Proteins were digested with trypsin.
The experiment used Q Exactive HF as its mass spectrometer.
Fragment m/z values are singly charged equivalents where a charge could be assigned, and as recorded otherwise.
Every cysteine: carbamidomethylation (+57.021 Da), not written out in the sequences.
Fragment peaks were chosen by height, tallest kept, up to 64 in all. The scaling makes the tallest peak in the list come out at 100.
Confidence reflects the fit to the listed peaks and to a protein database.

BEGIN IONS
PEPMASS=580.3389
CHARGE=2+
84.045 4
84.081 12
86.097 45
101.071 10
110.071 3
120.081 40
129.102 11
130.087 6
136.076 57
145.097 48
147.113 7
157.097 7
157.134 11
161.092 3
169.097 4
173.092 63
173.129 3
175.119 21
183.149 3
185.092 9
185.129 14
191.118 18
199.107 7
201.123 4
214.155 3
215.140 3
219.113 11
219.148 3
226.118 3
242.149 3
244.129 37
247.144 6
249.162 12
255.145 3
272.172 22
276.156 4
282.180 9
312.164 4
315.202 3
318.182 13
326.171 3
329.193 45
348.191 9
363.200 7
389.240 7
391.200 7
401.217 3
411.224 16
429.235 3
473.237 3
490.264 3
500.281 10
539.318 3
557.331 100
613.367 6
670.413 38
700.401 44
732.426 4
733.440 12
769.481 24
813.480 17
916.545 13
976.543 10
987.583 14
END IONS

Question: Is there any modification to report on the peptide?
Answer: No, none.

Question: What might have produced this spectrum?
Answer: TAAFVIPALEK (secure)

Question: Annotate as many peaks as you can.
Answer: y5 = 557.33; b2 = 173.09; a2 = 145.10; immonium L/I = 86.10; b7 = 700.40; immonium F = 120.08; y6 = 670.41; b3 = 244.13; y7 = 769.48; AF-CO internal = 191.12; PALE internal = 411.22; y9 = 987.58; AL internal = 185.13; AFV internal = 318.18; y8 = 916.55; immonium K-NH3 = 84.08; AL-CO internal = 157.13; AF internal = 219.11; y1-H2O = 129.10; IPA internal = 282.18; y1 = 147.11; b4 = 391.20; a4 = 363.20; y3 = 389.24; FV internal = 247.14; y1-NH3 = 130.09; PA internal = 169.10; immonium E-H2O = 84.05; y2 = 276.16; b3-H2O = 226.12; FV-CO internal = 219.15; b5 = 490.26; y5-H2O = 539.32

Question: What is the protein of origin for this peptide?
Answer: ATP-dependent RNA helicase DHH1 (VDGE_30669, A0A444RSB5), residues 97 to 107 (other genes whose proteins hold it: 1).

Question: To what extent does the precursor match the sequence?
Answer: Theory gives m/z 580.3397; the error is then -1.4 ppm.